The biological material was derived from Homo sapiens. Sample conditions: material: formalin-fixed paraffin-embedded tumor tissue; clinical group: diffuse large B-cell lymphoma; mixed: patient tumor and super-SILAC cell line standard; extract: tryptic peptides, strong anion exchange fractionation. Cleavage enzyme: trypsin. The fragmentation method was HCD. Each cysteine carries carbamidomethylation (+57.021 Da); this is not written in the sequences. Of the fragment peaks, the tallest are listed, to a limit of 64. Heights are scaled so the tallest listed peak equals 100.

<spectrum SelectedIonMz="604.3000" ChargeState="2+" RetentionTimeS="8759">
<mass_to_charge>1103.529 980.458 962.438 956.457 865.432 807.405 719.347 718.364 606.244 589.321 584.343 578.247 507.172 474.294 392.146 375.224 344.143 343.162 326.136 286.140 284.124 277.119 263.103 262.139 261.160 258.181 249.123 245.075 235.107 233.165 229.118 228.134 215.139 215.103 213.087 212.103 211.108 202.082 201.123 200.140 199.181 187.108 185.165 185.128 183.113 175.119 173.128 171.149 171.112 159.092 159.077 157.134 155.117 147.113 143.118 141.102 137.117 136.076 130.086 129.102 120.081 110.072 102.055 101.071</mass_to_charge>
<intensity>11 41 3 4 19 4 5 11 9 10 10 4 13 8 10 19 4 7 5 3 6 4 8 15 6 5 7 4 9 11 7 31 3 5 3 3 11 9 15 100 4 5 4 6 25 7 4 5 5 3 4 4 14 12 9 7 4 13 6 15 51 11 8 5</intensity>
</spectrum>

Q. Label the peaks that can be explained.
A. [(120.081, "immonium F"), (129.102, "y1-H2O"), (130.086, "y1-NH3"), (147.113, "y1"), (187.108, "internal-DV-CO"), (200.140, "a2"), (201.123, "internal-LD-CO"), (211.108, "b2-NH3"), (215.103, "internal-DV"), (228.134, "b2"), (229.118, "internal-LD"), (235.107, "internal-DF-CO"), (245.075, "internal-Q(+0.98)D"), (249.123, "internal-FQ(+0.98)-CO"), (262.139, "y2"), (263.103, "internal-DF"), (277.119, "internal-FQ(+0.98)"), (326.136, "b3-NH3"), (343.162, "b3"), (344.143, "internal-Q(+0.98)DV"), (375.224, "y3"), (392.146, "internal-DFQ(+0.98)"), (474.294, "y4"), (507.172, "internal-DFQ(+0.98)D"), (589.321, "y5"), (718.364, "y6"), (865.432, "y7"), (980.458, "y8")]

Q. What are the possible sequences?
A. NLDFQ(+0.98)DVLDK [near certain]

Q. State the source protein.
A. RNA-splicing ligase RtcB homolog (RTCB, Q9Y3I0), residues 442 to 451.

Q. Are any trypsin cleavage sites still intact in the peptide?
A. None present.

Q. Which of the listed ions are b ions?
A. b2 and b3.

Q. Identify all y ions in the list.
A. y1, y2, y3, y4, y5, y6, y7 and y8.